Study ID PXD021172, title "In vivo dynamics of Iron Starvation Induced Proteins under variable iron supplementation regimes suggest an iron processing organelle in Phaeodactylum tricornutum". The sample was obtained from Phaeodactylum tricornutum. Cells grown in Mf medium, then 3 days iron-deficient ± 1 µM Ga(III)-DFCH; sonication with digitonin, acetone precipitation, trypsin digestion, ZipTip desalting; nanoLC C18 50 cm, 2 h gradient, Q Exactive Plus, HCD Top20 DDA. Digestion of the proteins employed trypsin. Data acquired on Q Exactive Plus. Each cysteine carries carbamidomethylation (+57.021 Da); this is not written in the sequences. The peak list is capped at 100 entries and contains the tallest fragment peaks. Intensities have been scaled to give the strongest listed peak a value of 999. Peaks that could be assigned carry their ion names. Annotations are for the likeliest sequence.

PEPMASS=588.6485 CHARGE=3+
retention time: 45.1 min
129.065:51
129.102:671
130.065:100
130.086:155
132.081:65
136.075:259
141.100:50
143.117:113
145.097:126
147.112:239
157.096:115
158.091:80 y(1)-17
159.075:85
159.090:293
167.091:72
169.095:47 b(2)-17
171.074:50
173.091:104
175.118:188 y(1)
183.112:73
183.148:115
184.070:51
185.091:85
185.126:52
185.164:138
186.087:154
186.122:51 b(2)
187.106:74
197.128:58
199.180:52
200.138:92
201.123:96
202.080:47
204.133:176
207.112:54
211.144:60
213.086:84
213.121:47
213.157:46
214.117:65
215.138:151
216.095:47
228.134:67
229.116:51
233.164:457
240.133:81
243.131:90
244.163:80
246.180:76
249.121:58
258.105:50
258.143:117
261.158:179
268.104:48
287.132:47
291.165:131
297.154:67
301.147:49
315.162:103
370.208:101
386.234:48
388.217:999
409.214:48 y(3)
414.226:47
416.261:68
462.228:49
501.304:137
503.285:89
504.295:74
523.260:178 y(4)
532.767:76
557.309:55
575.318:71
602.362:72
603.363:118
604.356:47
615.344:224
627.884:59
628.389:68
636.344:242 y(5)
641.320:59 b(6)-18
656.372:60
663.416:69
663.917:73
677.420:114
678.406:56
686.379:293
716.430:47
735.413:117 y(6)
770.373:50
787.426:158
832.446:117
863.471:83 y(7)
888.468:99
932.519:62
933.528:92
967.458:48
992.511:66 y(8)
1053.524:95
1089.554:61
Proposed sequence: KGSEKEIEQVINSFR [90%]
Mods: none | Precursor mass error: +1.3 ppm | Intensity explained: 10% | Backbone bonds with an ion: 8 of 14 | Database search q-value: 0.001 | Observed mass: 1762.924 Da